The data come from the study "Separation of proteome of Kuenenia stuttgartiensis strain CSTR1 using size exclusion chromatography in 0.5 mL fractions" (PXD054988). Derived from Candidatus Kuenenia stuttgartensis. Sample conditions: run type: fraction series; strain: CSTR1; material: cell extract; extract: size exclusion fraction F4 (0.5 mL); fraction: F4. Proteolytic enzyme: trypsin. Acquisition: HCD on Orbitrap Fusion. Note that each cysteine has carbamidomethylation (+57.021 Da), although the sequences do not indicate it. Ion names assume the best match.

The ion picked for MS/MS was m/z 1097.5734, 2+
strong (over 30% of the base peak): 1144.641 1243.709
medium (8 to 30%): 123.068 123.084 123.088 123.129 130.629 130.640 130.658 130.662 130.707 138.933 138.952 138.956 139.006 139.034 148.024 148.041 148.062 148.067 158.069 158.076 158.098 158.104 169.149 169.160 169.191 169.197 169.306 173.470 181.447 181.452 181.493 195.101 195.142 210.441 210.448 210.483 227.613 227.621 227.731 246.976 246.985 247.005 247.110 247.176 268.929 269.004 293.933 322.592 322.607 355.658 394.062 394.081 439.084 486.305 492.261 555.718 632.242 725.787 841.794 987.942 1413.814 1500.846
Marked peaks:
486.305 y4
1144.641 y10
1243.709 y11
1413.814 y13
1500.846 y14
Peptide: YNSSELSGIVPFSDVIPTLR
Certainty: highly likely
Modified residues: none; Chemical formula: C99H156N24O32; Bond coverage: 5 of 19; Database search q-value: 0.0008; Source protein: Putative gluconeogenesis factor (KsCSTR_28560, A0A2C9CKJ5); Position in protein: 84-103; Protein's organism: Kuenenia stuttgartiensis; Measured neutral mass: 2193.132 Da; Specificity: one end was not made by the enzyme